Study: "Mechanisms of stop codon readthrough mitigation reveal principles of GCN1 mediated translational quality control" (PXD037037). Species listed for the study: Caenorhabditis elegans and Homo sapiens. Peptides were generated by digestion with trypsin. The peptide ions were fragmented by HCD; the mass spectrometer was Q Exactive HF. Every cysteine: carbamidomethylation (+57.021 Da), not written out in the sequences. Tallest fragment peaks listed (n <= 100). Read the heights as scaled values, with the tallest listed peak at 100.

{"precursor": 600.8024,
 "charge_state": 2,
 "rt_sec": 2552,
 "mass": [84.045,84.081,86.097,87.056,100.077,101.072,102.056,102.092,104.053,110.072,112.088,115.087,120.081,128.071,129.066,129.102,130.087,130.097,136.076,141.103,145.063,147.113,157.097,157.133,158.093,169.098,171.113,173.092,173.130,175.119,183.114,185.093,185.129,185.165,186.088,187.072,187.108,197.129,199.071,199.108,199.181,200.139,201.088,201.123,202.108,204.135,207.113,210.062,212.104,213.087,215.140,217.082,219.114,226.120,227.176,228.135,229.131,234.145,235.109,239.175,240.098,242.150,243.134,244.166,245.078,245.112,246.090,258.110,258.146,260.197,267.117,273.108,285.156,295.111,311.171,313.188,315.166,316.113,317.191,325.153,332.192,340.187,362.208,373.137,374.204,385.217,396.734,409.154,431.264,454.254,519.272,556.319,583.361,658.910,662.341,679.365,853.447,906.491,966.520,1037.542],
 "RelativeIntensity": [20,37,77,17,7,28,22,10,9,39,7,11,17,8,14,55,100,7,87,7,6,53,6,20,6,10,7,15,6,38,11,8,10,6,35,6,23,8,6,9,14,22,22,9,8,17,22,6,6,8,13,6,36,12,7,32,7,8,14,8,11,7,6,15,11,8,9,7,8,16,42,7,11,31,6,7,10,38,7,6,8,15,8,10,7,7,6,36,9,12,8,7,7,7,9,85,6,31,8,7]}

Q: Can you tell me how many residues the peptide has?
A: Peptide length = 10 residues.

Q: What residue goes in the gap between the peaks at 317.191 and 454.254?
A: The gap amounts to 137.063; the matching residue is histidine (H) at residue mass 137.059.

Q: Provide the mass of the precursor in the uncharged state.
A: From (m/z − 1.00728) × 2 we get 1199.590 Da.

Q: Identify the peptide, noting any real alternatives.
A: YMNLPQHAAR
Conf.: firm

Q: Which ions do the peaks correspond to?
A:
ion	m/z
y1	175.119
y3	317.191
y4	454.254
y6	679.365
y6++	340.187
y7++	396.734
y8	906.491
y9	1037.542
y9++	519.272
b2	295.111
b3	409.154
y1-NH3	158.093
y2-NH3	229.131
y6-NH3	662.341
a2	267.117
immonium Q-NH3	84.045
immonium L/I	86.097
immonium N	87.056
immonium Q	101.072
immonium M	104.053
immonium H	110.072
immonium R-NH3	112.088
immonium Y	136.076

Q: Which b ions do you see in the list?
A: b2 and b3.

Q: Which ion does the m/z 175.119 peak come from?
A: m/z 175.119 is identified as y1, representing the last residue (R), charge 1+.

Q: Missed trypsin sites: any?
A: No.